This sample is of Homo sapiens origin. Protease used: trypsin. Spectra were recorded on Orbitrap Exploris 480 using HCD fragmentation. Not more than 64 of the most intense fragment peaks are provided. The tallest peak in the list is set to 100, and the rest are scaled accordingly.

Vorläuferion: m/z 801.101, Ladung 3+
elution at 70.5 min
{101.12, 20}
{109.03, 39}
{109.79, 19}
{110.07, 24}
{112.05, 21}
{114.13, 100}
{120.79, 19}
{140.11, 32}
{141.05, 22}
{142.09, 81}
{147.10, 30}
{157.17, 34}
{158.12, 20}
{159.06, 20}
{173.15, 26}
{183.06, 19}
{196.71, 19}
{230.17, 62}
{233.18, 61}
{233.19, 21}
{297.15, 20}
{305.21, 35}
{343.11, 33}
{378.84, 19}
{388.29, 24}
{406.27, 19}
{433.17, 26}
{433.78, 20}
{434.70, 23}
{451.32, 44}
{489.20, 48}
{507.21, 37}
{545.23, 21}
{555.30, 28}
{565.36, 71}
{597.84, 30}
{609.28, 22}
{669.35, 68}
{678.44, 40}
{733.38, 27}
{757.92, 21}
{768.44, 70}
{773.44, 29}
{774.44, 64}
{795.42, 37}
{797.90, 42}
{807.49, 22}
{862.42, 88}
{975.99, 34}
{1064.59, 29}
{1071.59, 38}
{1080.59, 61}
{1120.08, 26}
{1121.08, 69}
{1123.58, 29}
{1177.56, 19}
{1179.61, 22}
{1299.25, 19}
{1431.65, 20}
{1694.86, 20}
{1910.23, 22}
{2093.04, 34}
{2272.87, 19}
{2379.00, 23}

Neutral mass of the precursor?
2400.281 Da, from (m/z − 1.00728) × 3.

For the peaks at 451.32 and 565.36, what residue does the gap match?
The residue mass of asparagine (N) is 114.04, which matches the gap of 114.04.

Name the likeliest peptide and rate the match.
[+304.2071]-EK[+304.2071]Y[+79.9663]IDQEELNK[+304.2071], confident

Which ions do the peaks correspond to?
862.42 is b8^2, 565.36 is y2, 768.44 is p-H3PO4^3, 669.35 is b5^2, 451.32 is y1, 797.90 is b7^2, 678.44 is y3, 795.42 is p-NH3^3, 305.21 is cleaved tag, 975.99 is b10^2, 1064.59 is y6, 555.30 is b3^2, 733.38 is b6^2, 807.49 is y4, 1179.61 is y7, 433.78 is b2^2

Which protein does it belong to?
Heat shock protein HSP 90-alpha A2 (HSP90AA2P, Q14568), residues 281 to 291 (not unique: other genes encoding it, 3).

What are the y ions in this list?
y1, y2, y3, y4, y6 and y7.